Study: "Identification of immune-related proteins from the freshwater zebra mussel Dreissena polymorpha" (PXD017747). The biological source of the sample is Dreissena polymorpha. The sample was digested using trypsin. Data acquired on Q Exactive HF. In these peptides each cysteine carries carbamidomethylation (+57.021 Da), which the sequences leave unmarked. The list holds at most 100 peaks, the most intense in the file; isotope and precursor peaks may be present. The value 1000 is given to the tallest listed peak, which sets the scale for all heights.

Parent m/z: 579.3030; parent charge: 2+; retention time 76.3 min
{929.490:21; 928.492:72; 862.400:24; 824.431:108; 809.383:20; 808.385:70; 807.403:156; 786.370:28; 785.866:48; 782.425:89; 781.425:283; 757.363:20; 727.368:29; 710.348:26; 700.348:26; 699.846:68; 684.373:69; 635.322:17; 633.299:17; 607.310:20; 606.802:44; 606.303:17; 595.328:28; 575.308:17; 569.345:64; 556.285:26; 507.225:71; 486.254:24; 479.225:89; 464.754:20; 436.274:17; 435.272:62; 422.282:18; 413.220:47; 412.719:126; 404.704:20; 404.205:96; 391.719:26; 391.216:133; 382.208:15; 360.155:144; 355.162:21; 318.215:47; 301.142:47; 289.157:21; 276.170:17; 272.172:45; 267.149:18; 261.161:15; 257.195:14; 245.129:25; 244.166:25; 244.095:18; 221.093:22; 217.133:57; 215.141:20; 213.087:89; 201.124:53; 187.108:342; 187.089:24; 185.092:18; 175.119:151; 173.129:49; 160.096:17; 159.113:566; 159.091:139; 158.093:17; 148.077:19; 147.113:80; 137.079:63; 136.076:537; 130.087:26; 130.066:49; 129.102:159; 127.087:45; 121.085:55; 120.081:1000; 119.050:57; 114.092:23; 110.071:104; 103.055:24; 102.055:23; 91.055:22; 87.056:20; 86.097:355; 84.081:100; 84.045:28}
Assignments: no ion series assigned
Candidate peptides: unknown